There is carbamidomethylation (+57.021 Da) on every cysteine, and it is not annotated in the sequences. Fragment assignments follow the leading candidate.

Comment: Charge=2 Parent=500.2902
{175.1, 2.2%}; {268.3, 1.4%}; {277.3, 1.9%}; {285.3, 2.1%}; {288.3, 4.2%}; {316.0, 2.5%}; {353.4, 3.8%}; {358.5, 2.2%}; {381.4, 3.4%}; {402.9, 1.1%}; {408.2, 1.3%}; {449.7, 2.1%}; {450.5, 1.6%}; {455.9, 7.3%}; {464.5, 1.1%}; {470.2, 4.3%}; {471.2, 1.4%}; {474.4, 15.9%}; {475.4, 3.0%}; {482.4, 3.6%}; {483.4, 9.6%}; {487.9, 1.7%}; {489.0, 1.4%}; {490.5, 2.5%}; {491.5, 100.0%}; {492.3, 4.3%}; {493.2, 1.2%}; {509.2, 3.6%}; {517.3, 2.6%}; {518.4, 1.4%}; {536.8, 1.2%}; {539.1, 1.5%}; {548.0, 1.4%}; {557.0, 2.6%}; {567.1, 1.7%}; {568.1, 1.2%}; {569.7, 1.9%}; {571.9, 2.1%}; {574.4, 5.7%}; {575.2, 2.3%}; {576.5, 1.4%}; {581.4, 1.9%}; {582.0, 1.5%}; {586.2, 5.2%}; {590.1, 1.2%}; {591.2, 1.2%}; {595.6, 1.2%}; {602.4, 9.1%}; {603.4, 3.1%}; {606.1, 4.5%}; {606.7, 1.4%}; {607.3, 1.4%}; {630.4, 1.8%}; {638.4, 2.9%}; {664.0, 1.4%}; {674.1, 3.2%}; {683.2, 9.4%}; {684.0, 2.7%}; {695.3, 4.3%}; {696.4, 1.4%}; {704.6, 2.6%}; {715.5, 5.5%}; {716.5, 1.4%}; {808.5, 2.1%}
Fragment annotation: 175.1 -> y1 | 288.3 -> y2 | 474.4 -> y3 | 602.4 -> y4 | 715.5 -> y5 | 358.5 -> y5 2+ | 285.3 -> b3 | 381.4 -> b4-NH3 | 695.3 -> b6-NH3 | 808.5 -> b7-NH3 | 491.5 -> precursor-H2O 2+ | 475.4 -> y3 isotope | 603.4 -> y4 isotope | 696.4 -> b6-NH3 isotope | 716.5 -> y5 isotope
Top candidate: QGVLQWLR
Match confidence: 0.99
Competing matches: none found
Calculated mass: 998.5661 Da
Mass error: -0.3 ppm
Share of listed intensity explained: 56%
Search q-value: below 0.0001
Measured neutral mass: 998.566 Da

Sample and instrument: Organism of origin: Magallana gigas. The sample: material: gill mitochondria; extract: phosphoprotein-enriched mitochondrial proteins. Digested with trypsin. Expect fragment mass errors of up to 0.5 m/z.